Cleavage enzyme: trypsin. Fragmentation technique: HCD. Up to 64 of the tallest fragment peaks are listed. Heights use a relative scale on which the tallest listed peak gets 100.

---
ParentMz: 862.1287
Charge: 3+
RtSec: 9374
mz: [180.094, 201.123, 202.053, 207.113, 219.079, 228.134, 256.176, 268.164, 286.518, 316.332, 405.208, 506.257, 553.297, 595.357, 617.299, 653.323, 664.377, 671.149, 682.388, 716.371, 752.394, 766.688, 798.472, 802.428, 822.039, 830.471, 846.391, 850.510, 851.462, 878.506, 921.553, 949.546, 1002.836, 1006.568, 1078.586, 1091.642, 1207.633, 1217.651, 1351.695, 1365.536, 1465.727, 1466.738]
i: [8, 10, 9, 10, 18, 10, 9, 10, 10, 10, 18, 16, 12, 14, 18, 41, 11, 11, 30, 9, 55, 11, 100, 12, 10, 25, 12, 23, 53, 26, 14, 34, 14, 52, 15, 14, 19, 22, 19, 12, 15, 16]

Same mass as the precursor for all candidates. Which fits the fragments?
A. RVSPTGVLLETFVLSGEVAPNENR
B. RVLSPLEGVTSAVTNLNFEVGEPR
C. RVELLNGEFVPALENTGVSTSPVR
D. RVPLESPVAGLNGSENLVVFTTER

Answer: D, RVPLESPVAGLNGSENLVVFTTER.

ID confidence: almost certain, 99%
Fragment assignments: 228.134 [int. LN]; 256.176 [b2]; 268.164 [int. PVA]; 405.208 [y3]; 506.257 [y4]; 595.357 [b5]; 653.323 [y5]; 664.377 [b6-H2O]; 682.388 [b6]; 752.394 [y6]; 850.510 [a8]; 851.462 [y7]; 878.506 [b8]; 921.553 [a9]; 949.546 [b9]; 1006.568 [b10]; 1078.586 [y9]; 1207.633 [y10]; 1351.695 [y12]; 1465.727 [y13]; 1466.738 [y13 iso1]